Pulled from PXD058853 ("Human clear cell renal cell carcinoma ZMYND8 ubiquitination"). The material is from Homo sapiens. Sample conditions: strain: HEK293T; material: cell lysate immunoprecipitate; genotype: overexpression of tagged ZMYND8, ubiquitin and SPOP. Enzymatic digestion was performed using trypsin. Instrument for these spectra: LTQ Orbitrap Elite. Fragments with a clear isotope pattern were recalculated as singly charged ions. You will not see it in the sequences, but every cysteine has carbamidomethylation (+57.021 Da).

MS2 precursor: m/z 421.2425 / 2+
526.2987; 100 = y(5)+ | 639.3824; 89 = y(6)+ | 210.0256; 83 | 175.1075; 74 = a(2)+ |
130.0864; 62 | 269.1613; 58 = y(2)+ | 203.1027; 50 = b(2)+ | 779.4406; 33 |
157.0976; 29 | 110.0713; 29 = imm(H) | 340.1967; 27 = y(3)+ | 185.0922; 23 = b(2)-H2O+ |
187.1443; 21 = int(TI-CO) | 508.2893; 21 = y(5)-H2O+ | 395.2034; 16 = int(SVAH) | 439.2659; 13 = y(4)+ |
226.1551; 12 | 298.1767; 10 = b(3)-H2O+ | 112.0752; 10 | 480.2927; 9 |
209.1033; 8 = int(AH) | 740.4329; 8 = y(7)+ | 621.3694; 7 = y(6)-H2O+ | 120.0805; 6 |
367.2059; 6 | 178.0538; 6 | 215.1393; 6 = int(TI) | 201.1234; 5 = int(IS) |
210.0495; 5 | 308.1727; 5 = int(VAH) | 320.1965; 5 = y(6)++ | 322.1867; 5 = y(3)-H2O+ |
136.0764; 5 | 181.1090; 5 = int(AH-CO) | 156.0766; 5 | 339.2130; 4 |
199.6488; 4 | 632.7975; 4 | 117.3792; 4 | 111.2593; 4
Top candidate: TTISVAHL
Confidence in the match: near certain
Formula: C37H64N10O12
Calculated mass: 840.4705 Da
Precursor error: -0.1 ppm
Matched intensity: 67%
Backbone bonds with an ion: 6 of 7
Organism: Homo sapiens
Specificity: one end was not made by the enzyme
Residues whose order the peaks leave open: H7-L8